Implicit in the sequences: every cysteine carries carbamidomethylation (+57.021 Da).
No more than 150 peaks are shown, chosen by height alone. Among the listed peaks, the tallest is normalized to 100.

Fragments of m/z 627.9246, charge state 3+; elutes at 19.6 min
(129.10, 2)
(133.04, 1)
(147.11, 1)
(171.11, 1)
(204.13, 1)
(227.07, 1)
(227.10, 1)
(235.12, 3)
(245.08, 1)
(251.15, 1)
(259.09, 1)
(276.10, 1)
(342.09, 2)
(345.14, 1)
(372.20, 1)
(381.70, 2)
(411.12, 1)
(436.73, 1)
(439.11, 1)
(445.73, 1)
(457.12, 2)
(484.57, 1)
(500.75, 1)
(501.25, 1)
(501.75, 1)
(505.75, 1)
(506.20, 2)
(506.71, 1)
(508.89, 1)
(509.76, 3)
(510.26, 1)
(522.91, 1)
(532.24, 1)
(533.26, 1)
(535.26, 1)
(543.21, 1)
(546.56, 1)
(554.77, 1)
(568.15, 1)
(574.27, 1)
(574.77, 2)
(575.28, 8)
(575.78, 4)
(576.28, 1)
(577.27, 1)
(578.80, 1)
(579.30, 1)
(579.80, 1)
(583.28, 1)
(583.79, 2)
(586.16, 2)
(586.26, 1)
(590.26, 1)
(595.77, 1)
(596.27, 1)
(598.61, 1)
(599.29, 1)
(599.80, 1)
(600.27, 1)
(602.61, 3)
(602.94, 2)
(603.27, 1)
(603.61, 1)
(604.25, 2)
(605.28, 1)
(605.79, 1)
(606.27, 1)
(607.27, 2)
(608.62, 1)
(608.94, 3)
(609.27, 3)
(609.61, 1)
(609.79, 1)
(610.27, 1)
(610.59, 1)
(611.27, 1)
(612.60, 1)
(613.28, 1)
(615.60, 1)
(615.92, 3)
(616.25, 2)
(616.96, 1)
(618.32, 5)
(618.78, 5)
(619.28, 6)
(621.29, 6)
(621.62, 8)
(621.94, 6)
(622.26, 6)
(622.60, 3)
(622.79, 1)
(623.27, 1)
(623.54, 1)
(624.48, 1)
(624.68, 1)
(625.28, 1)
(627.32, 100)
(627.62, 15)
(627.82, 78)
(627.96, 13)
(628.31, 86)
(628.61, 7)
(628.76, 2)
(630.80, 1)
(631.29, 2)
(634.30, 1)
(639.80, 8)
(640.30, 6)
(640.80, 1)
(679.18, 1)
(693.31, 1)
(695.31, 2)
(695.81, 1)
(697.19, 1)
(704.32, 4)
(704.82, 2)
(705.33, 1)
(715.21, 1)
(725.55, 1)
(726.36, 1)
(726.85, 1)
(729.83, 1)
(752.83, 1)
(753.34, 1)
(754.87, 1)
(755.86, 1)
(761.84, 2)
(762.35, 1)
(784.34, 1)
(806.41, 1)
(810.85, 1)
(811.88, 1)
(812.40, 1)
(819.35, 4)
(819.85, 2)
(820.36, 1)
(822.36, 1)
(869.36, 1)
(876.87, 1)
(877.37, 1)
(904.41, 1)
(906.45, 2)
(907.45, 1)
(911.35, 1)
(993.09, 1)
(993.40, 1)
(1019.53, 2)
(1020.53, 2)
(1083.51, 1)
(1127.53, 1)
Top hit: EDDDEEMQQKGCLER
Certainty: 0.99
Also possible: nothing close
Mods: only the fixed ones
Precursor error: +0.2 ppm
Residues whose order the peaks leave open: C12-R15
Peaks accounted for: immonium C(cam) at 133.04 | b2-H2O+ at 227.07 | b2+ at 245.08 | b3-H2O+ at 342.09 | y6++ at 381.70 | y7-H2O++ at 436.73 | y7++ at 445.73 | b4-H2O+ at 457.12 | y8-H2O++ at 500.75 | y8-NH3++ at 501.25 | y8++ at 509.76 | y8++ isotope at 510.26 | y9++ at 575.28 | y9++ isotope at 575.78 | y4+ at 577.27 | b5-H2O+ at 586.16 | y10-H2O++ at 630.80 | y10-NH3++ at 631.29 | y5+ at 634.30 | y10++ at 639.80 | y10++ isotope at 640.30 | y10++ 2nd isotope at 640.80 | y11-H2O++ at 695.31 | y11-H2O++ isotope at 695.81 | y11++ at 704.32 | y11++ isotope at 704.82 | b6-H2O+ at 715.21 | y12-H2O++ at 752.83 | y12-H2O++ isotope at 753.34 | y12++ at 761.84 | y13++ at 819.35 | y13++ isotope at 819.85 | y14++ at 876.87 | y14++ isotope at 877.37

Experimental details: Experimental condition: run type: standard. Ions fragmented via HCD. The sample consists of synthetic peptides.